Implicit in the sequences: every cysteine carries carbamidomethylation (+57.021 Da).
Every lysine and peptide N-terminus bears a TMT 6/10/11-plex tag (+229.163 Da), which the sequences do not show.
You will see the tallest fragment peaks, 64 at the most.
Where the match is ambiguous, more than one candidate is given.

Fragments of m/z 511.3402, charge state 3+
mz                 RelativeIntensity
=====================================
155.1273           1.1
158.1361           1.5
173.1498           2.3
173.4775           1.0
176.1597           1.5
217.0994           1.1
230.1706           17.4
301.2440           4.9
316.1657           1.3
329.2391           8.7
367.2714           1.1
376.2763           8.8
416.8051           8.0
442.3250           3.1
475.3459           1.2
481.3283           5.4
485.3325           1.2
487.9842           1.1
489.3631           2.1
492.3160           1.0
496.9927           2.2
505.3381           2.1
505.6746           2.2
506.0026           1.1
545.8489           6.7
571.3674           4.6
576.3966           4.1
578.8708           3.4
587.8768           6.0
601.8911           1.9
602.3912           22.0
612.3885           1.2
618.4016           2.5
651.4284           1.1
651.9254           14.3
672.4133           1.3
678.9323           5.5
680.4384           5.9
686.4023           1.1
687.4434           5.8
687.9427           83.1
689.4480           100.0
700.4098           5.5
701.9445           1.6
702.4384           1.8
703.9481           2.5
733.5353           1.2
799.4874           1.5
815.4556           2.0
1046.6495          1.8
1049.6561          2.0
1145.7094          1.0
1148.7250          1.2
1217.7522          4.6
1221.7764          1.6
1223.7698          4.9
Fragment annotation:
y1	376.28
y2	733.54
y2++	367.27
y3++	416.81
y4++	481.33
y5++	545.85
y6++	602.39
b1	329.24
b2	442.33
b3	571.37
b4	700.41
b6++	578.87
a1	301.24
a4	672.41
prec-H2O+++	505.34
intact tag	230.17
prec-H2O+++ iso1	505.67
Call: VLEEVKK
How sure: almost certain, 99%
Lower-ranked matches: none
Modifications: only the fixed ones | Elemental formula: C62[13C]12H129N12[15N]3O18 | Monoisotopic mass: 1530.9954 Da | Error: +2.2 ppm | Cleavages seen: 6 of 6 | Protein match: Peptidase S8/S53 domain-containing protein (CHLRE_16g685250v5, A0A2K3CUS3) | Taxon: Chlamydomonas reinhardtii | Measured neutral mass: 1530.999 Da | Stretches of unproven order: none

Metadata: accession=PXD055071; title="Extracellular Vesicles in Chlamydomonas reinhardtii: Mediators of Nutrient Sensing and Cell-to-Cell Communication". The sample was sourced from Chlamydomonas reinhardtii. The sample: material: extracellular vesicles from culture medium. The protease used was trypsin. The measurements used Orbitrap Fusion as the mass spectrometer and HCD for fragmentation.